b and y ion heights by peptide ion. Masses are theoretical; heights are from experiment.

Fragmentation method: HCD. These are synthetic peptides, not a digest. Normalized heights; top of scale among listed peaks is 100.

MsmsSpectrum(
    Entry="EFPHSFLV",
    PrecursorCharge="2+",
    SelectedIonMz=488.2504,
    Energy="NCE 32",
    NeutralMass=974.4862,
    msms={118.086: (100, "y1"), 745.330: (24, "b6"), 231.170: (18, "y2"), 598.262: (12, "b5"), 277.118: (10, "b2"), 511.230: (10, "b4"), 858.414: (10, "b7")}
)

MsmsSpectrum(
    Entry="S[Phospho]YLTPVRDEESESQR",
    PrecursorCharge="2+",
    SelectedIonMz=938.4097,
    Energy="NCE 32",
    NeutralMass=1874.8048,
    msms={854.910: (100, "y14^2"), 716.837: (40, "y12^2"), 666.313: (36, "y11^2"), 773.379: (22, "y13^2"), 175.119: (21, "y1"), 390.210: (20, "y3"), 606.284: (18, "y5"), 864.369: (17, "y7"), 735.327: (10, "y6"), 979.396: (10, "y8")}
)

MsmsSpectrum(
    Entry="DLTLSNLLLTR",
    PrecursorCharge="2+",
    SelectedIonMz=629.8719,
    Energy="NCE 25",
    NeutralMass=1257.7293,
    msms={816.494: (100, "y7"), 330.166: (46, "b3"), 929.578: (42, "y8"), 229.118: (40, "b2"), 1030.625: (37, "y9"), 389.251: (29, "y3"), 502.335: (29, "y4"), 729.462: (26, "y6"), 276.167: (20, "y2"), 515.816: (19, "y9^2"), 615.419: (13, "y5"), 175.119: (7, "y1"), 757.409: (7, "b7"), 443.250: (6, "b4"), 530.282: (5, "b5"), 465.293: (4, "y8^2"), 870.493: (3, "b8"), 644.325: (2, "b6")}
)

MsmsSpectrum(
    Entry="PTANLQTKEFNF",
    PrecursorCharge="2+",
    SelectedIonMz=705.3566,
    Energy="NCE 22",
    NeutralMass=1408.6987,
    msms={622.817: (100, "b11^2"), 280.129: (49, "y2"), 913.441: (45, "y7"), 1130.584: (45, "b10"), 625.330: (43, "b6"), 785.383: (42, "y6"), 497.272: (40, "b5"), 1211.605: (33, "y10"), 384.188: (28, "b4"), 199.108: (26, "b2"), 565.796: (24, "b10^2"), 684.335: (24, "y5"), 983.516: (22, "b9"), 1140.568: (22, "y9"), 1026.526: (18, "y8"), 726.378: (16, "b7"), 427.198: (15, "y3"), 270.145: (14, "b3"), 854.473: (13, "b8"), 1312.653: (12, "y11"), 166.086: (10, "y1"), 556.240: (8, "y4"), 492.261: (7, "b9^2"), 606.306: (6, "y10^2"), 656.830: (6, "y11^2"), 1244.627: (5, "b11")}
)

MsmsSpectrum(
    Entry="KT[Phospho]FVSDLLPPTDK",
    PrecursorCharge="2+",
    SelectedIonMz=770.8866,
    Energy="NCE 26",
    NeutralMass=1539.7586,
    msms={557.293: (100, "y5"), 984.480: (36, "b8"), 985.520: (27, "y9"), 1231.657: (13, "y11"), 310.116: (8, "b2"), 460.240: (8, "y4"), 670.377: (7, "y6"), 783.461: (6, "y7"), 1084.589: (6, "y10"), 147.113: (4, "y1"), 556.253: (4, "b4"), 871.396: (4, "b7"), 898.488: (4, "y8"), 262.140: (3, "y2"), 1412.671: (3, "y12"), 1081.533: (2, "b9"), 1394.660: (2, "b12"), 363.187: (1, "y3"), 457.185: (1, "b3")}
)

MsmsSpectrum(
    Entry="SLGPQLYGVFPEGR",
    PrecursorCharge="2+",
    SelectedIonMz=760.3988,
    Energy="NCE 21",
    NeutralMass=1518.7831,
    msms={660.341: (100, "y12^2"), 761.394: (65, "y7"), 631.830: (59, "y11^2"), 924.457: (55, "y8"), 458.236: (49, "y4"), 605.304: (46, "y5"), 596.340: (26, "b6"), 759.404: (20, "b7"), 915.493: (14, "b9"), 1062.562: (14, "b10"), 1037.542: (13, "y9"), 704.373: (9, "y6"), 232.140: (7, "y2"), 483.256: (7, "b5"), 1319.674: (6, "y12"), 201.123: (5, "b2"), 716.883: (4, "y13^2"), 258.145: (3, "b3"), 816.425: (3, "b8"), 361.183: (2, "y3"), 583.304: (2, "y10^2"), 1165.600: (2, "y10"), 1262.653: (2, "y11"), 1288.657: (2, "b12"), 175.119: (1, "y1")}
)

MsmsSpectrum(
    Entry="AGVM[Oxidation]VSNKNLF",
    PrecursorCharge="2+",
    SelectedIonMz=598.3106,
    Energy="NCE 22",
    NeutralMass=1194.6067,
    msms={515.771: (100, "b10^2"), 459.229: (76, "b9^2"), 917.451: (49, "b9"), 166.086: (28, "y1"), 722.383: (25, "y6"), 1030.535: (25, "b10"), 375.170: (21, "b4"), 803.408: (20, "b8"), 279.170: (17, "y2"), 474.238: (17, "b5"), 968.487: (14, "y8"), 228.134: (13, "b3"), 484.747: (13, "y8^2"), 821.452: (13, "y7"), 534.281: (10, "y9^2"), 402.208: (6, "b8^2"), 561.270: (5, "b6")}
)

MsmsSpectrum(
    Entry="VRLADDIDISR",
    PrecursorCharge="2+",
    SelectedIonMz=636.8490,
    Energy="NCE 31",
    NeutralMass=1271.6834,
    msms={898.463: (100, "b8"), 375.235: (98, "y3"), 670.352: (64, "b6"), 603.346: (55, "y5"), 175.119: (53, "y1"), 555.325: (51, "b5"), 718.373: (50, "y6"), 1017.521: (31, "y9"), 256.177: (16, "b2"), 904.437: (14, "y8"), 1098.579: (14, "b10"), 833.400: (13, "y7"), 1011.547: (11, "b9"), 490.262: (8, "y4")}
)

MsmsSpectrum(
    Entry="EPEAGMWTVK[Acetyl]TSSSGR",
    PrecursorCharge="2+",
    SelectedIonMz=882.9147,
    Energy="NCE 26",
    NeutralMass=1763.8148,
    msms={964.506: (100, "y9"), 1150.585: (97, "y10"), 764.390: (87, "y7"), 594.284: (56, "y6"), 863.458: (48, "y8"), 1338.647: (44, "y12"), 493.237: (33, "y5"), 1281.626: (24, "y11"), 406.204: (15, "y4"), 615.244: (15, "b6"), 1409.684: (14, "y13"), 818.393: (11, "y15^2"), 319.172: (10, "y3"), 801.324: (5, "b7"), 232.140: (4, "y2"), 427.182: (4, "b4"), 575.796: (4, "y10^2"), 227.103: (3, "b2"), 484.204: (3, "b5")}
)

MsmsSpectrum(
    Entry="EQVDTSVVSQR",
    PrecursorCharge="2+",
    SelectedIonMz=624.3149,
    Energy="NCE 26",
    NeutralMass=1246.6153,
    msms={891.453: (100, "y8"), 990.521: (85, "y9"), 675.378: (58, "y6"), 390.210: (56, "y3"), 489.278: (55, "y4"), 258.108: (43, "b2"), 776.426: (41, "y7"), 588.346: (26, "y5"), 303.178: (10, "y2"), 357.177: (10, "b3"), 175.119: (8, "y1"), 495.764: (4, "y9^2"), 472.204: (2, "b4"), 559.794: (2, "y10^2"), 573.251: (2, "b5"), 660.284: (2, "b6"), 759.352: (2, "b7")}
)